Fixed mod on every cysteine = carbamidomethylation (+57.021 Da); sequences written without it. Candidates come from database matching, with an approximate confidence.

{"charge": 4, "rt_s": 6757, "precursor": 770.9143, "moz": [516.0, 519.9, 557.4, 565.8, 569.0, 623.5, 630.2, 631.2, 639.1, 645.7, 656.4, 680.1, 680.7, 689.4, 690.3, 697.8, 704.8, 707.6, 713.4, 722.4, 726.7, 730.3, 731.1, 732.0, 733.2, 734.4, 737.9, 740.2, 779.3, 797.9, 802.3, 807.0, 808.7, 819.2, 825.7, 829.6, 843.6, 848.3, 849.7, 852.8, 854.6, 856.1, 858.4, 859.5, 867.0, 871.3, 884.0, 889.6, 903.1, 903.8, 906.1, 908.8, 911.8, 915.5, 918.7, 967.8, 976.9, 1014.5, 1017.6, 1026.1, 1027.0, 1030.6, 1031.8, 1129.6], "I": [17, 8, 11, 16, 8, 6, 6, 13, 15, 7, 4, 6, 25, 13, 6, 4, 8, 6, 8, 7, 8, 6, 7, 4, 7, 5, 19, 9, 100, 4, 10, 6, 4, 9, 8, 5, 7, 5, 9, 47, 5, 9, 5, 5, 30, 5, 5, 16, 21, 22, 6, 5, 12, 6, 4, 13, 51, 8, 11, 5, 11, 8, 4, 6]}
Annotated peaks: y4+ at 557.4 | y14++ at 779.3 | y14+++ at 519.9 | y15++ at 852.8 | y17++ at 976.9 | y18++ at 1026.1 | b9+ at 1030.6 | b9++ at 516.0 | b10+ at 1129.6 | b11++ at 639.1 | b12++ at 689.4 | b16++ at 911.8 | b9+ M+1 at 1031.8
Top hit: DPSYRGQILVFTFPTVGNYGVPDRRIL, strong
Elemental formula: C142H218N38O39 | Error: +1.2 ppm | Bond coverage: 7 of 26 | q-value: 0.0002 | Organism: Schizosaccharomyces pombe | Stretches of unproven order: D1-L9, P14-V16, G17-D23, R24-L27

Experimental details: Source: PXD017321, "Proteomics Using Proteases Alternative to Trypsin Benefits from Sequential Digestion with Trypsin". Sample origin: Schizosaccharomyces pombe OY26. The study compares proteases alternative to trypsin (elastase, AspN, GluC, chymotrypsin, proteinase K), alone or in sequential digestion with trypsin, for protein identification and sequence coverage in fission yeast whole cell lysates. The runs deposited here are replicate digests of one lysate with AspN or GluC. Experimental condition: strain: oy26; material: whole cell lysate; extract: in-gel digest with AspN. Enzyme: Asp-N. Tandem mass spectra were obtained on LTQ Orbitrap Elite by means of CID fragmentation. Fragments were measured at unit resolution, so match them within 0.5 m/z.